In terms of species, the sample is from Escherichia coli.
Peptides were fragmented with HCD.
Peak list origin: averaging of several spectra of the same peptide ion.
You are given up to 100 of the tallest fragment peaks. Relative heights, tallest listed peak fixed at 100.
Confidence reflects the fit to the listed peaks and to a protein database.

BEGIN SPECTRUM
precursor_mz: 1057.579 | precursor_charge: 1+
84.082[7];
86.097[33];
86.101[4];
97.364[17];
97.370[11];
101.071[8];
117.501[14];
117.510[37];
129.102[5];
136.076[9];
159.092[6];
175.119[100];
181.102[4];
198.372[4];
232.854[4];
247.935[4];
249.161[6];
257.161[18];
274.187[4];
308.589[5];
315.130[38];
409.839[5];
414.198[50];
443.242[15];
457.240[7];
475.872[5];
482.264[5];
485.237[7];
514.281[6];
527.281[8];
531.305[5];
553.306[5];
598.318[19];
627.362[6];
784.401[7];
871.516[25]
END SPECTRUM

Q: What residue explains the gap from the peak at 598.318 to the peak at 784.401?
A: The residue matching the gap of 186.083 is tryptophan (W), residue mass 186.079.

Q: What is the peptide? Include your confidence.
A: GEQVIAWVR (confident)

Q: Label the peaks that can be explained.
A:
ion	m/z
y1	175.12
y2	274.19
y4	531.31
y7	871.52
b3	315.13
b4	414.20
b5	527.28
b6	598.32
b7	784.40
y4-NH3	514.28
y5-NH3	627.36
L/I immonium	86.10
Q immonium	101.07
W immonium	159.09

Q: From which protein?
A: Malate synthase G (glcB, P37330), residues 163 to 171.